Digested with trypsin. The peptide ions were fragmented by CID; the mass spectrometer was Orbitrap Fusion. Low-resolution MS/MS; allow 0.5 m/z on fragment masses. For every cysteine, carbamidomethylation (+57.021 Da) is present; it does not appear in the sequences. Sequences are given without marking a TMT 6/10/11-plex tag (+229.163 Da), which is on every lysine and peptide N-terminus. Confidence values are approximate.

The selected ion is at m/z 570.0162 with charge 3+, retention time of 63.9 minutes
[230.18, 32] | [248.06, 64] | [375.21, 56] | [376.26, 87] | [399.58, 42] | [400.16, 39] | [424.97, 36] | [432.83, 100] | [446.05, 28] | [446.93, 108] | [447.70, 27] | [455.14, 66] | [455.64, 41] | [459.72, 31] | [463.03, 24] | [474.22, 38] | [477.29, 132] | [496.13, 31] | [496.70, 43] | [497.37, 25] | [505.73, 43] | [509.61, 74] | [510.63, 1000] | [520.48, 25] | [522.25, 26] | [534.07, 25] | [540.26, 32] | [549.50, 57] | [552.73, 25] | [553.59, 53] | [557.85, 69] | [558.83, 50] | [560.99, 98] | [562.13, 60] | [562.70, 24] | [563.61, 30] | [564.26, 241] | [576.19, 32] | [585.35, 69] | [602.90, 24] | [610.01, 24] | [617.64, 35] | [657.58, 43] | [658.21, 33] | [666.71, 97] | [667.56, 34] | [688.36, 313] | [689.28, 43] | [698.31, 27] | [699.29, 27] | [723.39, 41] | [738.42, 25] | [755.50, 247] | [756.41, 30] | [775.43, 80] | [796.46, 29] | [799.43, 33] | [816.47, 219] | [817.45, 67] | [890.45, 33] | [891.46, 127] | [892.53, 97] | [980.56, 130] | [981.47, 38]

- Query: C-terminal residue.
  Arginine, written R.

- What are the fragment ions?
  m/z 375.21: y3
m/z 446.93: b6++
m/z 474.22: y4
m/z 477.29: y8++
m/z 505.73: y9++
m/z 510.63: b7++
m/z 564.26: p-H2O+++
m/z 585.35: b3
m/z 688.36: y6
m/z 689.28: y6 iso1
m/z 755.50: b5
m/z 756.41: b5 iso1
m/z 816.47: y7
m/z 817.45: y7 iso1

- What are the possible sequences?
  LLELGHQITVVTR
Confidence: 99%

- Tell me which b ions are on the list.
  b3, b5, b6 and b7.

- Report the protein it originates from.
  Epimerase family protein YfcH (yfcH, P77775), residues 20 to 32.

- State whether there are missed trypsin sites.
  It has none.